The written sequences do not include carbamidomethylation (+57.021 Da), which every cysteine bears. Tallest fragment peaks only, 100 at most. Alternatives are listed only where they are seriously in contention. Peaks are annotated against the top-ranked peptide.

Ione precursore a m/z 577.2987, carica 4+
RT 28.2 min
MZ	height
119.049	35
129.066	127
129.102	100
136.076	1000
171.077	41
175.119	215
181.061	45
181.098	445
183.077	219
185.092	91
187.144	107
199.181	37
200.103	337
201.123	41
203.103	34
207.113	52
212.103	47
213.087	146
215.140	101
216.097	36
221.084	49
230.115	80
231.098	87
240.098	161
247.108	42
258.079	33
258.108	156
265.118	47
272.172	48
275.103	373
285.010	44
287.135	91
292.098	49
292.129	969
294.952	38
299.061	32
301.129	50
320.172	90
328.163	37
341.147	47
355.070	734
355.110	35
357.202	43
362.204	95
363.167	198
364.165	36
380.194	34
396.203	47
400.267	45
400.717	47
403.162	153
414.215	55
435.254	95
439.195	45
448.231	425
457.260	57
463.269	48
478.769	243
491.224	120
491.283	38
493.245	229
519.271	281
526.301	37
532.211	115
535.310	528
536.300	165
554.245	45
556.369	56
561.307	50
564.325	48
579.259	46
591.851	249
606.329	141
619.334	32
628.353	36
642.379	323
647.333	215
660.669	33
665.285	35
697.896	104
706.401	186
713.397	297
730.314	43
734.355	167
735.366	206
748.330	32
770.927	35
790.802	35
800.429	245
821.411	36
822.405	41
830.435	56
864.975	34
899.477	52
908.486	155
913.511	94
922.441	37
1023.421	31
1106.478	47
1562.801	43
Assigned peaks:
| m/z | ion |
|---|---|
| 175.119 | y(1)+ +R |
| 556.369 | y(4)+ +KPR |
| 435.254 | y(7)++ +PSE |
| 478.769 | y(8)++ +S |
| 535.310 | y(9)++ +L |
| 357.202 | y(9)+++ |
| 591.851 | y(10)++ +L |
| 642.379 | y(11)++ +T |
| 706.401 | y(12)++ +Q |
| 770.927 | y(13)++ +E |
| 864.975 | y(15)++ +ST |
| 908.486 | y(16)++ +S |
| 292.129 | b(2)+ +YQ |
| 363.167 | b(3)+ +A |
| 491.224 | b(4)+ +Q |
| 665.285 | b(6)+ +SS |
| 526.301 | y(9)-H2O++ |
| 697.896 | y(12)-NH3++ |
| 899.477 | y(16)-H2O++ |
| 275.103 | b(2)-NH3+ |
| 748.330 | b(7)-H2O+ |
| 1106.478 | b(10)-H2O+ |
| 287.135 | internal AQS |
| 328.163 | internal QAQ |
| 136.076 | Y immonium |
Candidate: YQAQSSTEQTLLSPSEKPRR
ID confidence: 85%
Close rivals: RYQAQSSTEQTLLSPSEKPR [15%]
The fragments do not clearly separate these candidates.
Mods: none | Matched intensity: 40% | Bond coverage: 14 of 19

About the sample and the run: The sample under study is from Homo sapiens. Cleaved with trypsin. Peptide fragmentation: HCD.